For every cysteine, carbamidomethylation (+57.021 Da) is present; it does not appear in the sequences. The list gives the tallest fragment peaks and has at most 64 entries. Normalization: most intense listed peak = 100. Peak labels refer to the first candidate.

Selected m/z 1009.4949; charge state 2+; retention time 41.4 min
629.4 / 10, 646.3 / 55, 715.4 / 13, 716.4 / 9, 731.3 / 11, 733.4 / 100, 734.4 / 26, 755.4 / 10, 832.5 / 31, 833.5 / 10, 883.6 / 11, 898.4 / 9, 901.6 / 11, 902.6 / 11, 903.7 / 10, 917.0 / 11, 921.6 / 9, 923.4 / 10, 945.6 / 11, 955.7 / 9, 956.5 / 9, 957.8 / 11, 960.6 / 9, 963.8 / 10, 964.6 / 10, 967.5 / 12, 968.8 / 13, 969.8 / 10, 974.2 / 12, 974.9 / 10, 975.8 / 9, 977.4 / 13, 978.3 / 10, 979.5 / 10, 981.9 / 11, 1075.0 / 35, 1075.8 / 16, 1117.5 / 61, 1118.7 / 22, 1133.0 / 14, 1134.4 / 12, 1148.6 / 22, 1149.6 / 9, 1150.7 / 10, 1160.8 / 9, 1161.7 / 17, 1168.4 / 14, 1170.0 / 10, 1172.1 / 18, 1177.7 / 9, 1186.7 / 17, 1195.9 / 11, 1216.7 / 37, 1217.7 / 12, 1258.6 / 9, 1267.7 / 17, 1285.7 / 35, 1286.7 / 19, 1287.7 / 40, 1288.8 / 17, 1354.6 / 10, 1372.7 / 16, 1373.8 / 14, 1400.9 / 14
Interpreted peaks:
646.3 y6+
733.4 y7+
832.5 y8+
945.6 y9+
1117.5 y11+
1216.7 y12+
1287.7 y13+
1400.9 y14+
974.2 y19++
731.3 b7+
901.6 b9+
1186.7 b12+
1285.7 b13+
1372.7 b14+
715.4 y7-H2O+
883.6 b9-H2O+
1267.7 b13-H2O+
734.4 y7+ isotope
833.5 y8+ isotope
1118.7 y11+ isotope
1217.7 y12+ isotope
1286.7 b13+ isotope
1288.8 y13+ isotope
1373.8 b14+ isotope
Peptide call: AGSSEWLAVDGLVSPSNNSK
Assignment confidence: 90%
Molecular formula: C86H136N24O32
Calculated mass: 2016.9752 Da
Precursor error: -0.0 ppm
Explained intensity: 57%
Bonds covered: 9 of 19
Source protein: Cyclic AMP-dependent transcription factor ATF-4 (ATF4, P18848)
Neutral mass: 2016.975 Da

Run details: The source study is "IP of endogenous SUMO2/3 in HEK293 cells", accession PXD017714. Taxon: Homo sapiens. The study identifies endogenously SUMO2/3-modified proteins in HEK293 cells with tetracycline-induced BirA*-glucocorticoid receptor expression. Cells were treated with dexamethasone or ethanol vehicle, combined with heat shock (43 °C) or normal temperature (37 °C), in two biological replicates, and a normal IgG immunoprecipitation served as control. Experimental condition: strain: HEK293 Flp-In T-REx; material: cells; genotype: tetracycline-inducible BirA*-glucocorticoid receptor (wild type GR); treatment: vehicle (ethanol); time: 2 h; temperature: 37 °C (no heat shock); extract: SUMO2/3 immunoprecipitation. Digestion: trypsin. Fragmentation was carried out by CID, with LTQ Orbitrap Elite as the instrument. Fragment masses are of low resolution, good to about 0.5 m/z.